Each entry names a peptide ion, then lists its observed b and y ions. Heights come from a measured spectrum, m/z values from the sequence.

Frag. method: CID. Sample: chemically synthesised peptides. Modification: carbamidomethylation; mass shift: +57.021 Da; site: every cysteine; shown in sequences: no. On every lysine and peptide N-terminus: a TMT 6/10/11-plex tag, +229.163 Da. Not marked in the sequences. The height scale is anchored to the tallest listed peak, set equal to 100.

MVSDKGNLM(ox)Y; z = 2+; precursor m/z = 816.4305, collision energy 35
1. 361.211 / 13 "b1"
2. 442.201 / 1 "y3"
3. 460.279 / 12 "b2"
4. 510.302 / 7 "b5^2+"
5. 538.812 / 3 "b6^2+"
6. 543.279 / 3 "y7^2+"
7. 547.311 / 9 "b3"
8. 556.244 / 1 "y4"
9. 595.834 / 35 "b7^2+"
10. 613.265 / 2 "y5"
11. 636.329 / 2 "y9^2+"
12. 652.376 / 64 "b8^2+"
13. 662.338 / 87 "b4"
14. 725.894 / 100 "b9^2+"
15. 970.523 / 48 "y6"
16. 1019.596 / 4 "b5"
17. 1076.617 / 3 "b6"
18. 1085.550 / 3 "y7"
19. 1172.582 / 14 "y8"
20. 1190.660 / 4 "b7"
21. 1271.650 / 10 "y9"
22. 1303.744 / 4 "b8"

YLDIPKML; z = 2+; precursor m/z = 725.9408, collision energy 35
1. 393.234 / 12 "b1"
2. 473.286 / 1 "y6^2+"
3. 506.318 / 11 "b2"
4. 529.828 / 3 "y7^2+"
5. 594.873 / 31 "b6^2+"
6. 620.400 / 11 "y3"
7. 621.345 / 100 "b3"
8. 660.393 / 51 "b7^2+"
9. 734.429 / 16 "b4"
10. 830.537 / 66 "y5"
11. 831.481 / 19 "b5"
12. 945.564 / 14 "y6"
13. 1058.648 / 15 "y7"

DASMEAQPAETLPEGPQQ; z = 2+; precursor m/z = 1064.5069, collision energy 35
1. 345.197 / 12 "b1"
2. 372.188 / 4 "y3"
3. 416.234 / 3 "b2"
4. 429.209 / 6 "y4"
5. 503.266 / 3 "b3"
6. 558.252 / 3 "y5"
7. 634.307 / 3 "b4"
8. 655.305 / 86 "y6"
9. 763.349 / 5 "b5"
10. 768.389 / 13 "y7"
11. 834.386 / 13 "b6"
12. 869.436 / 12 "y8"
13. 962.445 / 71 "b7"
14. 998.479 / 14 "y9"
15. 1069.516 / 2 "y10"
16. 1130.535 / 9 "b9"
17. 1166.569 / 57 "y11"
18. 1259.578 / 10 "b10"
19. 1294.627 / 7 "y12"
20. 1360.625 / 11 "b11"
21. 1365.664 / 3 "y13"
22. 1473.709 / 100 "b12"
23. 1494.707 / 2 "y14"
24. 1625.748 / 1 "y15"
25. 1699.805 / 6 "b14"
26. 1756.826 / 2 "b15"
27. 1783.817 / 6 "y17"

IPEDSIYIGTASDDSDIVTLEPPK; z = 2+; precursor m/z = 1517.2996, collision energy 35
1. 473.328 / 6 "y2"
2. 569.350 / 8 "b3"
3. 570.381 / 100 "y3"
4. 684.377 / 32 "b4"
5. 699.424 / 13 "y4"
6. 771.409 / 10 "b5"
7. 812.508 / 4 "y5"
8. 884.493 / 17 "b6"
9. 913.556 / 15 "y6"
10. 1012.624 / 7 "y7"
11. 1047.556 / 26 "b7"
12. 1125.708 / 11 "y8"
13. 1160.640 / 36 "b8"
14. 1217.661 / 4 "b9"
15. 1240.735 / 1 "y9"
16. 1318.709 / 5 "b10"
17. 1327.767 / 22 "y10"
18. 1346.176 / 2 "y23^2+"
19. 1389.746 / 9 "b11"
20. 1442.794 / 14 "y11"
21. 1476.778 / 3 "b12"
22. 1557.821 / 3 "y12"
23. 1591.805 / 12 "b13"
24. 1644.853 / 7 "y13"
25. 1706.832 / 24 "b14"
26. 1715.890 / 5 "y14"
27. 1793.864 / 2 "b15"
28. 1816.938 / 2 "y15"
29. 1873.959 / 17 "y16"
30. 1908.891 / 17 "b16"
31. 1987.043 / 7 "y17"

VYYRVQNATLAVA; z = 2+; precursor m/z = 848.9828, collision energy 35
1. 329.239 / 2 "b1"
2. 576.822 / 2 "b7^2+"
3. 612.340 / 2 "b8^2+"
4. 655.365 / 1 "b3"
5. 662.864 / 14 "b9^2+"
6. 719.406 / 31 "b10^2+"
7. 754.925 / 100 "b11^2+"
8. 804.459 / 66 "b12^2+"
9. 811.466 / 1 "b4"
10. 1038.593 / 1 "b6"
11. 1223.673 / 2 "b8"
12. 1324.721 / 2 "b9"
13. 1368.727 / 3 "y12"
14. 1437.805 / 1 "b10"
15. 1508.842 / 2 "b11"

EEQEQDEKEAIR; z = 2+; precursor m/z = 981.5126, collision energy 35
1. 359.240 / 22 "y3"
2. 488.283 / 34 "y4"
3. 609.338 / 4 "y8^2+"
4. 616.314 / 20 "b3"
5. 673.859 / 2 "y9^2+"
6. 737.889 / 17 "y10^2+"
7. 745.357 / 32 "b4"
8. 802.410 / 32 "y11^2+"
9. 837.915 / 17 "b10^2+"
10. 845.541 / 54 "y5"
11. 873.415 / 18 "b5"
12. 894.457 / 29 "b11^2+"
13. 974.583 / 9 "y6"
14. 988.442 / 100 "b6"
15. 1089.610 / 17 "y7"
16. 1117.485 / 26 "b7"
17. 1217.669 / 19 "y8"
18. 1346.711 / 9 "y9"
19. 1474.770 / 15 "y10"
20. 1603.812 / 23 "y11"
21. 1674.822 / 7 "b10"
22. 1787.906 / 19 "b11"

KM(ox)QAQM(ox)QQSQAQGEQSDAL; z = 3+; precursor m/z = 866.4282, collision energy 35
1. 367.735 / 2 "b2^2+"
2. 405.198 / 1 "y4"
3. 431.765 / 1 "b3^2+"
4. 467.283 / 3 "b4^2+"
5. 531.312 / 6 "b5^2+"
6. 533.257 / 5 "y5"
7. 587.428 / 2 "b1"
8. 604.830 / 8 "b6^2+"
9. 662.299 / 3 "y6"
10. 668.859 / 11 "b7^2+"
11. 719.321 / 17 "y7"
12. 732.889 / 61 "b8^2+"
13. 734.464 / 11 "b2"
14. 776.405 / 23 "b9^2+"
15. 840.434 / 71 "b10^2+"
16. 847.379 / 19 "y8"
17. 875.953 / 18 "b11^2+"
18. 918.416 / 19 "y9"
19. 933.559 / 1 "b4"
20. 939.982 / 100 "b12^2+"
21. 968.493 / 12 "b13^2+"
22. 1033.014 / 32 "b14^2+"
23. 1046.475 / 3 "y10"
24. 1097.043 / 30 "b15^2+"
25. 1133.507 / 11 "y11"
26. 1140.559 / 4 "b16^2+"
27. 1198.073 / 5 "b17^2+"
28. 1233.591 / 3 "b18^2+"
29. 1261.566 / 2 "y12"
30. 1389.624 / 2 "y13"

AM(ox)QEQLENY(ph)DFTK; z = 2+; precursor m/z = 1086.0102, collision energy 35
1. 376.276 / 30 "y1"
2. 448.243 / 6 "b2"
3. 477.323 / 18 "y2"
4. 548.749 / 3 "y6^2+"
5. 576.301 / 8 "b3"
6. 613.271 / 7 "y7^2+"
7. 624.392 / 100 "y3"
8. 705.344 / 17 "b4"
9. 733.842 / 1 "y9^2+"
10. 739.419 / 15 "y4"
11. 798.363 / 4 "y10^2+"
12. 833.402 / 16 "b5"
13. 862.393 / 2 "y11^2+"
14. 935.910 / 4 "y12^2+"
15. 946.487 / 19 "b6"
16. 982.448 / 15 "y5"
17. 1075.529 / 11 "b7"
18. 1096.491 / 25 "y6"
19. 1189.572 / 14 "b8"
20. 1225.534 / 1 "y7"
21. 1338.618 / 24 "y8"
22. 1432.602 / 8 "b9"
23. 1466.677 / 2 "y9"
24. 1547.629 / 54 "b10"
25. 1595.719 / 4 "y10"
26. 1694.697 / 7 "b11"
27. 1795.745 / 6 "b12"
28. 1870.813 / 3 "y12"

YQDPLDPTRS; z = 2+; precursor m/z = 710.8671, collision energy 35
1. 393.234 / 2 "b1"
2. 450.725 / 5 "y8^2+"
3. 460.251 / 89 "y4"
4. 521.292 / 2 "b2"
5. 575.278 / 4 "y5"
6. 636.319 / 100 "b3"
7. 658.346 / 8 "b9^2+"
8. 688.362 / 3 "y6"
9. 785.415 / 74 "y7"
10. 846.456 / 4 "b5"
11. 900.442 / 1 "y8"
12. 961.483 / 88 "b6"
13. 1028.501 / 1 "y9"

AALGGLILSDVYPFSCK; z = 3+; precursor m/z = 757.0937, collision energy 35
1. 301.207 / 2 "b1"
2. 372.244 / 2 "b2"
3. 376.276 / 17 "y1"
4. 434.233 / 29 "y5^2+"
5. 485.328 / 3 "b3"
6. 515.765 / 25 "y6^2+"
7. 536.306 / 11 "y2"
8. 542.350 / 3 "b4"
9. 565.299 / 5 "y7^2+"
10. 599.371 / 4 "b5"
11. 622.813 / 16 "y8^2+"
12. 623.338 / 13 "y3"
13. 666.329 / 3 "y9^2+"
14. 712.456 / 20 "b6"
15. 722.871 / 6 "y10^2+"
16. 770.407 / 4 "y4"
17. 779.413 / 3 "y11^2+"
18. 825.540 / 21 "b7"
19. 835.955 / 4 "y12^2+"
20. 864.466 / 2 "y13^2+"
21. 867.460 / 100 "y5"
22. 938.624 / 13 "b8"
23. 949.518 / 3 "y15^2+"
24. 985.037 / 2 "y16^2+"
25. 1025.656 / 4 "b9"
26. 1030.523 / 32 "y6"
27. 1129.591 / 4 "y7"
28. 1140.683 / 9 "b10"
29. 1239.751 / 11 "b11"
30. 1331.650 / 1 "y9"
31. 1402.814 / 11 "b12"

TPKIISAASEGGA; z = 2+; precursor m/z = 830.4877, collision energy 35
1. 331.218 / 12 "b1"
2. 333.140 / 2 "y4"
3. 420.173 / 4 "y5"
4. 428.271 / 3 "b2"
5. 491.210 / 2 "y6"
6. 549.868 / 30 "b6^2+"
7. 562.247 / 2 "y7"
8. 585.387 / 47 "b7^2+"
9. 620.905 / 56 "b8^2+"
10. 649.279 / 6 "y8"
11. 664.421 / 85 "b9^2+"
12. 665.382 / 8 "y12^2+"
13. 728.942 / 94 "b10^2+"
14. 757.453 / 88 "b11^2+"
15. 762.363 / 4 "y9"
16. 785.964 / 100 "b12^2+"
17. 875.447 / 2 "y10"
18. 898.613 / 14 "b4"
19. 1011.697 / 23 "b5"
20. 1098.729 / 7 "b6"
21. 1169.766 / 13 "b7"
22. 1240.803 / 14 "b8"
23. 1327.835 / 4 "b9"
24. 1329.758 / 30 "y12"
25. 1456.878 / 1 "b10"